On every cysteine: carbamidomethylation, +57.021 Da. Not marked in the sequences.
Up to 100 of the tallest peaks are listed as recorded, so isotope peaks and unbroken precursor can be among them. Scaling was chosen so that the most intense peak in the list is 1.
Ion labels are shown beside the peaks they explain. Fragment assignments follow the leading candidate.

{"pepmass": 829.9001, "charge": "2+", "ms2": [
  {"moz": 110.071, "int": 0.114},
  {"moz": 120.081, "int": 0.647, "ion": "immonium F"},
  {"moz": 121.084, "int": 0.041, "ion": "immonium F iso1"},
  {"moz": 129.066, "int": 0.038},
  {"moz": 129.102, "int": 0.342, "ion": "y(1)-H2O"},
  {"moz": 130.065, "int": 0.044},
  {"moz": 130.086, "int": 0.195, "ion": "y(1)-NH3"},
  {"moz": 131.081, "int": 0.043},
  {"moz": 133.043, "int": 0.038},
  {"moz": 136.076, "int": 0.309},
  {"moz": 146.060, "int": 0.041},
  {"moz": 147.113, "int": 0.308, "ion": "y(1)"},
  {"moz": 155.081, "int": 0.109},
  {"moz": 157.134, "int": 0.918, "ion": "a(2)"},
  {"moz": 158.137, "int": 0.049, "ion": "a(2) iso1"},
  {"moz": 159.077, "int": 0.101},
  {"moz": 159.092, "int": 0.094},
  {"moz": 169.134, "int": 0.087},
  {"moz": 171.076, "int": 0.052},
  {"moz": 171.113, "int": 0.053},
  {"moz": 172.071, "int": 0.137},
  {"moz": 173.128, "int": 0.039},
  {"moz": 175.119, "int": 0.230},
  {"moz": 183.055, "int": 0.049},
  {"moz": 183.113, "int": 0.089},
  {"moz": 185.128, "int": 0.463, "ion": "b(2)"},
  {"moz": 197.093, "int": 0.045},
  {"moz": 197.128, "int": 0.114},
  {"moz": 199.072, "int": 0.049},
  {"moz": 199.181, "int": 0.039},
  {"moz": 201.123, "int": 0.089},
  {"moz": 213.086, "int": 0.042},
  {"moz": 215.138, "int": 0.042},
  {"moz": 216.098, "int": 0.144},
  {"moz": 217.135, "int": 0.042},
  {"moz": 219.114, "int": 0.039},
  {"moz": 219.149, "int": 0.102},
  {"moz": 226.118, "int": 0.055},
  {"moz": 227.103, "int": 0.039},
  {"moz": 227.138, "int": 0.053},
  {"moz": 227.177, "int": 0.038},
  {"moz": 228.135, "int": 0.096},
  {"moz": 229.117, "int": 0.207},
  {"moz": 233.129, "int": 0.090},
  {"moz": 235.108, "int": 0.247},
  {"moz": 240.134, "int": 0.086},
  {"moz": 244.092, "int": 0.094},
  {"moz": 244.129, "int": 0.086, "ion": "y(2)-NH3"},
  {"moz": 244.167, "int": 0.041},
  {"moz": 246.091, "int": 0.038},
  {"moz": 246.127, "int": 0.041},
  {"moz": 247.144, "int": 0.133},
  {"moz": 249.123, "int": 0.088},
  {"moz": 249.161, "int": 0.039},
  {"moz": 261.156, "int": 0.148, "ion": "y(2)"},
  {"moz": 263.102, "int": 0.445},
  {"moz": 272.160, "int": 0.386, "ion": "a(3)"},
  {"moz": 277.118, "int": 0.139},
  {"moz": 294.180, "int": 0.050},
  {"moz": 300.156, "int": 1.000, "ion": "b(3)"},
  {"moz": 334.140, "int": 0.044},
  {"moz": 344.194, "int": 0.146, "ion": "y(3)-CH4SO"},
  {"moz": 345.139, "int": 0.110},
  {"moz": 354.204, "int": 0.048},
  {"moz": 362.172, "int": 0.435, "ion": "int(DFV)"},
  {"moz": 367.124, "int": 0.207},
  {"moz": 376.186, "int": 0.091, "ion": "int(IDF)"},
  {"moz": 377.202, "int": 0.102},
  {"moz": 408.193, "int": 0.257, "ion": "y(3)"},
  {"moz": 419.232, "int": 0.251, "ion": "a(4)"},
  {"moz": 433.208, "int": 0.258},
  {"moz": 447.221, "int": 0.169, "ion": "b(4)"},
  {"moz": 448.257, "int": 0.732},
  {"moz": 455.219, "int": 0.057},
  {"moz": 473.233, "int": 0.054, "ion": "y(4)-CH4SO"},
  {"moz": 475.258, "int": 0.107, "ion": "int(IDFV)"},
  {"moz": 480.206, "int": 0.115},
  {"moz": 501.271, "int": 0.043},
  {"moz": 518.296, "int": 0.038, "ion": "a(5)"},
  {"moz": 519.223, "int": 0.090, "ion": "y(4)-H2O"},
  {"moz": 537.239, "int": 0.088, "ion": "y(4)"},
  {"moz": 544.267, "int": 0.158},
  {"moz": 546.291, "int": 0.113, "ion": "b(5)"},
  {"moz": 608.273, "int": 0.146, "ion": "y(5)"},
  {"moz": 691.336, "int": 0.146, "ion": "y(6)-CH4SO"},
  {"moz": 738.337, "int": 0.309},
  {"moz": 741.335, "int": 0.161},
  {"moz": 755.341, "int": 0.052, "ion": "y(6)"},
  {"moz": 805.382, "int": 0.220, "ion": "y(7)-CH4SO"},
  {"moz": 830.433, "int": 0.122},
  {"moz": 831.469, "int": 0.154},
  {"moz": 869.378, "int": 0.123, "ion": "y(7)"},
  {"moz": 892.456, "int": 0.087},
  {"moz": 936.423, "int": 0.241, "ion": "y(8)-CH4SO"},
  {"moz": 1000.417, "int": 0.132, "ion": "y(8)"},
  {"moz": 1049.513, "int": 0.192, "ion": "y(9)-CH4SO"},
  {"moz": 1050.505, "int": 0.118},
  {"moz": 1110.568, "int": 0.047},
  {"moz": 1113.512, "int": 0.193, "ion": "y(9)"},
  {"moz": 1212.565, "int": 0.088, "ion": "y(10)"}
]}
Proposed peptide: AIDFVLMNFAEM(ox)NK (0.99)
PTMs: oxidation on M12 | Molecular formula: C74H115N17O22S2 | Theoretical neutral mass: 1657.7844 Da | Precursor mass error: +0.8 ppm | Intensity explained: 52% | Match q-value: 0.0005 | Order not fixed by the main ion series: A1-I2

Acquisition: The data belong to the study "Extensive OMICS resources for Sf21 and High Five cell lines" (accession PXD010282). Species listed for the study: Spodoptera frugiperda and Trichoplusia ni. Conditions of this sample: strain: Sf21; material: cells; extract: tryptic peptides, high pH reversed-phase prefractionated; method: MaxQuant Andromeda peak list, HCD FTMS. For digestion, trypsin was used. Charge deconvolution was applied to those fragments whose charge was readable.